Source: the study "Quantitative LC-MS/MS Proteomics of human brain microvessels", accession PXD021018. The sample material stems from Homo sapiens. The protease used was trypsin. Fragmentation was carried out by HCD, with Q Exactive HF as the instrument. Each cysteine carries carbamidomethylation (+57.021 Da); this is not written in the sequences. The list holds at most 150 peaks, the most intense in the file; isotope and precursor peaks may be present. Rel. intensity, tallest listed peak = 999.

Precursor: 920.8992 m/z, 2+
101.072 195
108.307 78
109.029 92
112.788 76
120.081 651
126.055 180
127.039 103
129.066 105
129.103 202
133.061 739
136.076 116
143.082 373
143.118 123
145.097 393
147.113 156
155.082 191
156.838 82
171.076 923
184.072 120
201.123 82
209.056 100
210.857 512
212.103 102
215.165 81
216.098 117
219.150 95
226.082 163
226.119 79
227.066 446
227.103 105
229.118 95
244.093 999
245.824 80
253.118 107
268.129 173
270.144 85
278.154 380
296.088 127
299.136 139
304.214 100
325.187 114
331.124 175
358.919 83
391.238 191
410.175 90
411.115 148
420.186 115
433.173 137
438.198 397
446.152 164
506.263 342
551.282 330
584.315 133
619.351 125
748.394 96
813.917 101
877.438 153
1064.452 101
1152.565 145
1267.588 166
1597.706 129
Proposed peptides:
1) DQSDQDFQEELDLMK | 0.99
Chemical formula: C76H117N19O32S
Precursor error: +0.3 ppm
From protein: Ras GTPase-activating-like protein IQGAP1 (IQGAP1, P46940)
Measured neutral mass: 1839.784 Da
Peptide ends: one end was not made by the enzyme
Ion assignments: imm. Q = 101.072, imm. F = 120.081, y1-H2O = 129.103, y1 = 147.113, a2 = 216.098, b2-H2O = 226.082, b2-NH3 = 227.066, b2 = 244.093, y2 = 278.154, b3 = 331.124, y3 = 391.238, b4 = 446.152, y4 = 506.263, y5 = 619.351, y6 = 748.394, y7 = 877.438, y9 = 1152.565, y10 = 1267.588, y13 = 1597.706